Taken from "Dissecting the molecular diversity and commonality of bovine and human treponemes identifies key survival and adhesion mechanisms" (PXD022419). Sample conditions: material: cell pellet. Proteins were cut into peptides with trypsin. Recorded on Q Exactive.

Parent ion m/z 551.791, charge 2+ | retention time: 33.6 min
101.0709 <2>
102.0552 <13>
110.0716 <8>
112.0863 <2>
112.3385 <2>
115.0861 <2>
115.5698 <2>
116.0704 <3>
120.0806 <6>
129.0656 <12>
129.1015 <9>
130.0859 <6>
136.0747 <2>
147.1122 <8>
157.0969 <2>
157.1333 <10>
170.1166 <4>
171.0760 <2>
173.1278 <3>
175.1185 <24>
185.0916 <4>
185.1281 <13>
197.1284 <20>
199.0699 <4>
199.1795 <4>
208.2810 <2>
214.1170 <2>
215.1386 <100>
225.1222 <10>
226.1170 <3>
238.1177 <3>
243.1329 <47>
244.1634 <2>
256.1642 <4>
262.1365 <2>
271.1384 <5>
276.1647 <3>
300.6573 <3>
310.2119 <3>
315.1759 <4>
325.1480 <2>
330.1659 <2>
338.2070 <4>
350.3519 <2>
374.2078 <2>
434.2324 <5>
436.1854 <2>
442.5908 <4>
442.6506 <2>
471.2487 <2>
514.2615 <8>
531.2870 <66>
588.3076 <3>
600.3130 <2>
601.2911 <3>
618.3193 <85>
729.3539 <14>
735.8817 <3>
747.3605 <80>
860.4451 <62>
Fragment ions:
* 175.12 = y1 +R
* 276.16 = y2 +T
* 434.23 = y4 +SA
* 531.29 = y5 +P
* 618.32 = y6 +S
* 747.36 = y7 +E
* 860.45 = y8 +I
* 243.13 = b2 +EI
* 514.26 = y5-17
* 600.31 = y6-18
* 601.29 = y6-17
* 300.66 = y6-18^2
* 729.35 = y7-18
* 225.12 = b2-18
* 338.21 = b3-18
* 102.06 = a1
* 215.14 = a2
* 157.10 = internal SP-28
* 185.09 = internal SP
* 330.17 = internal IES
* 112.09 = R-17 immonium
Best hit: EIIESPSATR, almost certain
Elemental formula: C46H79N13O18 | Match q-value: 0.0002 | From protein: Diadenylate cyclase (dacA, A0AA87NPT6) | Residues: 140-149 | Measured neutral mass: 1101.567 Da | Order taken from the database: E1-I2, S7-A8